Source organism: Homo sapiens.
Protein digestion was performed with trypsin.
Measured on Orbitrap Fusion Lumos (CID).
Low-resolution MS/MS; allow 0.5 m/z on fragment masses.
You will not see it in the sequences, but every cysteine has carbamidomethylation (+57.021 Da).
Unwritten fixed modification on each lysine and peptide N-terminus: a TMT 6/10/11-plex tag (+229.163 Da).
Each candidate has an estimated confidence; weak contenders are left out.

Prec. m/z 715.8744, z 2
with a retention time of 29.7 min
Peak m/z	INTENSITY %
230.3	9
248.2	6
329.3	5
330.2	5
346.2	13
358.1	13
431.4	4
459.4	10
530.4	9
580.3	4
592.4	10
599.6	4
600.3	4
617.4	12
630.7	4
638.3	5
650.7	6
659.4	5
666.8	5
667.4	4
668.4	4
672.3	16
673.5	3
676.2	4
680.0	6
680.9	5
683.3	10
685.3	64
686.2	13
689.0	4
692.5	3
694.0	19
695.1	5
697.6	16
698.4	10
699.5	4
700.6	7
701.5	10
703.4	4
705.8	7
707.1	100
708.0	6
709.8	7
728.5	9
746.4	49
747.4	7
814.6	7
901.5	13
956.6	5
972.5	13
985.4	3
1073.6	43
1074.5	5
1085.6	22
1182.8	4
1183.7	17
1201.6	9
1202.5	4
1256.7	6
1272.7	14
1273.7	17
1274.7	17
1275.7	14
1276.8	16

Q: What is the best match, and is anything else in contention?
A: QTASEPLENGR (confident, 99%)

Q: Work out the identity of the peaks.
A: y3 346.2; b1 358.1; a2 431.4; b2 459.4; b3 530.4; b4-NH3 600.3; b4 617.4; y6-H2O 667.4; y6-NH3 668.4; y6 685.3; y6 isotope 686.2; p-H2O++ 707.1; b5-H2O 728.5; b5 746.4; b5 isotope 747.4; y7 814.6; y8 901.5; b7 956.6; y9 972.5; y10 1073.6; y10 isotope 1074.5; b8 1085.6; b10 1256.7

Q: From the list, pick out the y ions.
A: y3, y6, y7, y8, y9 and y10.

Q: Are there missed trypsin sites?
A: The peptide contains none.